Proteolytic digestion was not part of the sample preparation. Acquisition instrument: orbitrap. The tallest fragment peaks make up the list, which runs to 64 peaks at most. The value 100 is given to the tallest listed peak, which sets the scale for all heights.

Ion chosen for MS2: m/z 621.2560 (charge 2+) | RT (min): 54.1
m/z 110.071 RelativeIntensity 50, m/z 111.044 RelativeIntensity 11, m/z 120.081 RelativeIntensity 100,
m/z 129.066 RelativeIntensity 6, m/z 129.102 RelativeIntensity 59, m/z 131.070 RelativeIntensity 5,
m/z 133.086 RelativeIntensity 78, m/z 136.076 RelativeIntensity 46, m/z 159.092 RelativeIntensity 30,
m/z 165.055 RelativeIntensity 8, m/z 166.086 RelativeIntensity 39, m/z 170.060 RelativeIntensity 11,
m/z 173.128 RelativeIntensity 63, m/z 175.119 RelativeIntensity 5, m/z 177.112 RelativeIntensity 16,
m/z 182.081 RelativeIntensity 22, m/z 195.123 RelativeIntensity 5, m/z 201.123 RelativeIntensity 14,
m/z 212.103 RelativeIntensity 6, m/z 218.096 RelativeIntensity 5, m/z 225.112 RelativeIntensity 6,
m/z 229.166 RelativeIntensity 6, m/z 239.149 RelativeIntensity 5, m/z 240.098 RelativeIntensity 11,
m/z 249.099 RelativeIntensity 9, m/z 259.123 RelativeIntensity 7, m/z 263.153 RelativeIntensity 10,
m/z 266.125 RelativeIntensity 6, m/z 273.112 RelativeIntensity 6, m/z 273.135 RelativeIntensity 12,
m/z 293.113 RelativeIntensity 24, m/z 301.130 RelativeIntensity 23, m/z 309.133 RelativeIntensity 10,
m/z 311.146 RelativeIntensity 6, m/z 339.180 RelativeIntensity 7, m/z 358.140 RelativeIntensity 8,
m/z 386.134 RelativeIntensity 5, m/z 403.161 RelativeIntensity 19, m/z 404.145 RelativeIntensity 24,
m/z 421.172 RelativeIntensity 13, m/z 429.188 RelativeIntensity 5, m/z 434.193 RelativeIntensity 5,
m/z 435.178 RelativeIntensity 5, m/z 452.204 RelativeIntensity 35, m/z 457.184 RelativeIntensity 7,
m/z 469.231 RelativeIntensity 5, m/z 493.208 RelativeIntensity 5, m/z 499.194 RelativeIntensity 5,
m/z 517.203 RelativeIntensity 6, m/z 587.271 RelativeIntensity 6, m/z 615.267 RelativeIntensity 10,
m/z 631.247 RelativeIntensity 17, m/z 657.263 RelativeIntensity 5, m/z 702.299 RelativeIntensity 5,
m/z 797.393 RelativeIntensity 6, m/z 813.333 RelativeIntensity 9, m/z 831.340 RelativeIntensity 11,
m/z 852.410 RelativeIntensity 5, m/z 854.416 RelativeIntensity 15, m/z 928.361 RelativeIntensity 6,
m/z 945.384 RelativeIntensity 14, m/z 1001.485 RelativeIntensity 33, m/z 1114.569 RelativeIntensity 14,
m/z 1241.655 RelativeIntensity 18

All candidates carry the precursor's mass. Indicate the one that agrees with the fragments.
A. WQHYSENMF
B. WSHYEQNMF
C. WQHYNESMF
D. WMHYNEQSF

Candidate A.

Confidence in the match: 0.99
Ion assignments:
166.09	y1
452.20	b3
615.27	b4
702.30	b5
831.34	b6
945.38	b7
434.19	b3-H2O
435.18	b3-NH3
813.33	b6-H2O
928.36	b7-NH3
587.27	a4
429.19	int. QHY
517.20	int. HYSE
110.07	imm(H)
120.08	imm(F)
136.08	imm(Y)
159.09	imm(W)
Apparently also in the isolation window: KLFGPFTRNY [z=2] - y1 182.08, y6 797.39, y7 854.42, y8 1001.49, y9 1114.57